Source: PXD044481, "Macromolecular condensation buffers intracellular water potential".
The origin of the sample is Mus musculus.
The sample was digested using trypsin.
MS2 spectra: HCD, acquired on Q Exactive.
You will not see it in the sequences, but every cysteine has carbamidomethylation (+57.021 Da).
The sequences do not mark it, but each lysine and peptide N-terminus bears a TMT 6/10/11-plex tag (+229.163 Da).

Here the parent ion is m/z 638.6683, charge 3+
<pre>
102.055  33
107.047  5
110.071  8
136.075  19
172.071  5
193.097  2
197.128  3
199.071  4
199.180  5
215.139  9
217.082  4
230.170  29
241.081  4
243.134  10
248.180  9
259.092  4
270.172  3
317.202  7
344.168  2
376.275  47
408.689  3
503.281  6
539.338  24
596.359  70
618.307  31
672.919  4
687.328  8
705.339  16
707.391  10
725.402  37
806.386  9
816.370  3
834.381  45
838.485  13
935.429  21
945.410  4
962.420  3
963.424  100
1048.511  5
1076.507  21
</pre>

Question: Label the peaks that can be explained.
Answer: b6 at 963.42, y3 at 596.36, y1 at 376.28, b5 at 834.38, y4 at 725.40, imm E at 102.06, b3 at 618.31, whole tag at 230.17, y2 at 539.34, a6 at 935.43, b7 at 1076.51, imm Y at 136.08, b4 at 705.34, y5 at 838.49, int. EI at 243.13, y4-H2O at 707.39, int. EI-CO at 215.14, a5 at 806.39, b4-H2O at 687.33, b1 at 317.20, b2 at 503.28, a7 at 1048.51, int. EE-H2O at 241.08, int. SE-H2O at 199.07, int. EE at 259.09, b6-H2O at 945.41, int. SE at 217.08, b5-H2O at 816.37, y2(2+) at 270.17

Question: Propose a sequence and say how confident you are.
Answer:
1) SWDSEEILEGYK | very high

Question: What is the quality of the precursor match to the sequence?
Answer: Calc. m/z 638.6681, error +0.3 ppm.

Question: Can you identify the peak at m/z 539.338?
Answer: The signal at m/z 539.338 is annotated y2: the last 2 residues (YK), charge 1+.